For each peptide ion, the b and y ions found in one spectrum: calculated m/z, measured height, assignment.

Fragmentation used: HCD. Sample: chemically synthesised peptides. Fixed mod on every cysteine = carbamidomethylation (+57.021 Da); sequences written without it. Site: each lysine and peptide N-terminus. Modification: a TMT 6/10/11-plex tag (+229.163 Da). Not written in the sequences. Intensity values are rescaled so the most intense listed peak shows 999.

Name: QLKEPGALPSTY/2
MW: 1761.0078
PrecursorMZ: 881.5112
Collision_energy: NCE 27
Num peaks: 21
182.081 10 y1
283.129 60 y2
358.229 30 b1
370.161 20 y3
467.214 270 y4
471.313 20 b2
556.347 40 b6++
580.298 50 y5
591.866 370 b7++
648.408 999 b8++
696.934 50 b9++
740.450 170 b10++
790.974 150 b11++
805.409 70 y8
828.571 50 b3
957.613 160 b4
1111.688 20 b6
1182.725 150 b7
1291.710 10 y10
1295.809 350 b8
1404.794 20 y11

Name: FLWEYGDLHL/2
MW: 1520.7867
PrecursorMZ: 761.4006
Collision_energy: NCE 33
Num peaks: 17
269.161 999 y2
377.239 190 b1
382.245 250 y3
490.323 220 b2
497.272 20 y4
554.293 50 y5
676.402 180 b3
695.853 270 b9++
717.357 70 y6
805.445 390 b4
846.399 20 y7
968.508 100 b5
1025.529 50 b6
1032.479 20 y8
1140.556 989 b7
1145.563 20 y9
1253.640 490 b8

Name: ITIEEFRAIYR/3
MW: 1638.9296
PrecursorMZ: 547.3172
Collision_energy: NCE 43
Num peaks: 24
175.119 839 y1
338.182 210 y2
339.706 40 y5++
343.254 390 b1
413.240 999 y6++
444.302 659 b2
451.266 150 y3
477.761 190 y7++
522.303 460 y4
542.283 30 y8++
557.386 310 b3
559.824 240 b7++
595.343 110 b8++
598.825 50 y9++
649.349 170 y10++
651.885 70 b9++
678.405 10 y5
686.429 320 b4
733.416 60 b10++
815.471 200 b5
825.473 10 y6
962.540 20 b6
1083.558 10 y8
1118.641 10 b7

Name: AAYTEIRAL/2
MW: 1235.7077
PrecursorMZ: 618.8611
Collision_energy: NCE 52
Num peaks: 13
132.102 160 y1
203.139 80 y2
301.207 769 b1
359.240 350 y3
372.244 999 b2
472.324 210 y4
535.308 529 b3
601.367 20 y5
636.355 240 b4
702.414 10 y6
765.398 150 b5
865.478 10 y7
878.482 20 b6

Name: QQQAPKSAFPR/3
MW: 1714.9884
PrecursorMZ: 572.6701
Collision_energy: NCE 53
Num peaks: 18
120.081 519 Imm-F
175.119 669 y1
210.124 40 y3++
272.172 470 y2
358.229 999 b1
419.240 120 y3
486.287 589 b2
490.277 120 y4
551.832 10 y8++
570.351 80 b6++
577.309 140 y5
613.867 50 b7++
614.346 519 b3
649.385 20 b8++
685.383 250 b4
782.436 30 b5
1031.620 50 y7
1102.657 20 y8

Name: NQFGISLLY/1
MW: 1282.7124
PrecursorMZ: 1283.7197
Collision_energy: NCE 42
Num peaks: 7
295.165 10 y2
344.213 939 b1
472.272 999 b2
619.340 519 b3
676.362 989 b4
789.446 270 b5
876.478 180 b6

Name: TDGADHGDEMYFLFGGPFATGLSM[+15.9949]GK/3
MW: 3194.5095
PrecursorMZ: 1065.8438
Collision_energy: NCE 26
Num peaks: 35
376.276 80 y1
433.297 120 y2
446.245 70 b2
469.763 50 y7++
499.722 80 b8++
564.244 170 b9++
580.333 90 y3
627.342 320 y10++
629.764 300 b10++
655.852 140 y11++
667.365 250 y4
684.363 100 y12++
689.330 60 b5
711.296 759 b11++
757.897 150 y13++
780.449 50 y5
784.830 999 b12++
826.389 50 b6
837.470 350 y6
841.372 849 b13++
914.906 360 b14++
938.518 360 y7
943.417 280 b15++
971.928 370 b16++
998.438 40 b8
1009.555 120 y8
1093.988 120 b18++
1129.507 120 b19++
1180.031 50 b20++
1253.676 200 y10
1310.698 120 y11
1367.719 200 y12
1421.584 50 b11
1514.787 100 y13
1627.872 40 y14

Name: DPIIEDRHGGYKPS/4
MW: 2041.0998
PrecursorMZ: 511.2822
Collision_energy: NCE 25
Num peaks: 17
203.103 351 y2
345.197 40 b1
415.889 13 y9+++
440.568 27 b10+++
442.250 81 b2
494.923 40 b11+++
496.598 54 y11+++
555.334 149 b3
560.361 27 y3
566.644 40 y13+++
603.327 27 b8++
614.009 999 b12+++
623.331 40 y9++
660.349 13 b10++
668.418 13 b4
687.852 189 y10++
744.394 122 y11++

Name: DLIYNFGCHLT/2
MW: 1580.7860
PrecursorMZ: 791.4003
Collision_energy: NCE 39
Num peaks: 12
233.150 20 y2
345.197 490 b1
370.208 90 y3
458.281 729 b2
571.365 999 b3
587.261 20 y5
675.329 20 b9++
734.429 420 b4
848.472 589 b5
995.540 150 b6
1052.561 230 b7
1212.592 140 b8

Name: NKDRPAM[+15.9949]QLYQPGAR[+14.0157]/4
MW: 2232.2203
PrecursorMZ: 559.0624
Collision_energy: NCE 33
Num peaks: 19
189.135 190 y1
207.627 150 y4++
317.193 70 y3
408.753 100 b3++
414.246 999 y4
429.913 40 b7+++
472.599 200 b8+++
510.294 500 b9+++
542.305 320 y5
564.648 400 b10+++
607.334 480 b11+++
658.693 50 b13+++
705.368 270 y6
708.395 100 b8++
709.372 50 y12++
764.937 150 b9++
818.452 60 y7
846.469 200 b10++
910.498 110 b11++

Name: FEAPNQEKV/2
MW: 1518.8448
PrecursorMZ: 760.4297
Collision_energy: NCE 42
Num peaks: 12
377.239 380 b1
475.344 290 y2
506.281 999 b2
577.318 480 b3
604.387 160 y3
701.890 60 b8++
732.445 120 y4
788.414 110 b5
846.488 90 y5
943.541 370 y6
1014.578 140 y7
1045.515 120 b7

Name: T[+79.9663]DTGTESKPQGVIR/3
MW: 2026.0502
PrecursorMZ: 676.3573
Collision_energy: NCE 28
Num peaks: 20
175.119 380 y1
288.203 20 y2
411.184 220 b1
444.293 50 y4
513.835 50 y7++
526.211 450 b2
557.351 440 y8++
621.872 100 y9++
627.259 20 b3
669.404 300 y6
672.396 60 y10++
679.834 420 b8++
700.907 250 y11++
751.430 999 y12++
792.390 50 b10++
808.944 480 y13++
820.900 30 b11++
870.435 120 b12++
914.371 50 b6
926.977 180 b13++